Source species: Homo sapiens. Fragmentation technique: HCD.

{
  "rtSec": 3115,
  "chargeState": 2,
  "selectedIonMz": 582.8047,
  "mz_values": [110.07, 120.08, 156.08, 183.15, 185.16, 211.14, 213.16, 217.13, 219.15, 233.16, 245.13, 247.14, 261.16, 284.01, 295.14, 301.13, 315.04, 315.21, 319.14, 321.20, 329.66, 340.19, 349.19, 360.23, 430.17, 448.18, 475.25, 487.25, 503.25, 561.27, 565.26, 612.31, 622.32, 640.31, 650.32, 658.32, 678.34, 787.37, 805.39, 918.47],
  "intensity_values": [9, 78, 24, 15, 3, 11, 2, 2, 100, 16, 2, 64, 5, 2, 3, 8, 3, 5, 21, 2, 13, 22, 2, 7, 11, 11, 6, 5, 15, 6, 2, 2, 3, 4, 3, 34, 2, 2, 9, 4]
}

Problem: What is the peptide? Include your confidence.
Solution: FVIFPIEYH [99%]

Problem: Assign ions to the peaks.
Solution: 110.07 (H immonium); 120.08 (F immonium); 156.08 (y_1+); 183.15 (internal-PI-CO); 185.16 (internal-VI-CO); 211.14 (internal-PI); 213.16 (internal-VI); 217.13 (internal-FP-CO); 219.15 (a_2+); 233.16 (internal-IF-CO); 245.13 (internal-FP); 247.14 (b_2+); 261.16 (internal-IF); 301.13 (y_2-H2O+); 319.14 (y_2+); 329.66 (y_5++); 340.19 (internal-PIE); 360.23 (b_3+); 430.17 (y_3-H2O+); 448.18 (y_3+); 487.25 (internal-FPIE); 503.25 (internal-PIEY); 561.27 (y_4+); 640.31 (y_5-H2O+); 658.32 (y_5+); 787.37 (y_6-H2O+); 805.39 (y_6+); 918.47 (y_7+)